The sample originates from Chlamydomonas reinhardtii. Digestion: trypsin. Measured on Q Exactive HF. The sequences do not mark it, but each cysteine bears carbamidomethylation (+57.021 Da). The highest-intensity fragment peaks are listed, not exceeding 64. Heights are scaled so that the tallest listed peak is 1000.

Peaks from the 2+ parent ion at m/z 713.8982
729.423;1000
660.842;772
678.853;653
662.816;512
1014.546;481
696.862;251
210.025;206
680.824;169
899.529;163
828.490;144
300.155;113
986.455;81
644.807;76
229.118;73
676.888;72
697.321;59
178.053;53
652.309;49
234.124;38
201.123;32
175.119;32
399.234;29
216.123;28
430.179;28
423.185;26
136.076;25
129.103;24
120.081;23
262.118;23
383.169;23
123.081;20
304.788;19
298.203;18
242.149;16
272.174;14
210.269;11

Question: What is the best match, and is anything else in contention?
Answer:
  VEALDAVPTVSGLR | 99%

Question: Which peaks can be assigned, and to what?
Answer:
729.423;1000 [y7]
660.842;772 [?]
678.853;653 [?]
662.816;512 [?]
1014.546;481 [y10]
696.862;251 [?]
210.025;206 [?]
680.824;169 [?]
899.529;163 [y9]
828.490;144 [y8]
300.155;113 [b3]
986.455;81 [?]
644.807;76 [?]
229.118;73 [b2]
676.888;72 [?]
697.321;59 [?]
178.053;53 [?]
652.309;49 [?]
234.124;38 [?]
201.123;32 [a2]
175.119;32 [y1]
399.234;29 [?]
216.123;28 [?]
430.179;28 [?]
423.185;26 [?]
136.076;25 [?]
129.103;24 [?]
120.081;23 [?]
262.118;23 [?]
383.169;23 [?]
123.081;20 [?]
304.788;19 [?]
298.203;18 [?]
242.149;16 [?]
272.174;14 [?]
210.269;11 [?]

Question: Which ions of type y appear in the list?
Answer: y1, y7, y8, y9 and y10.

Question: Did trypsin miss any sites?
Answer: No.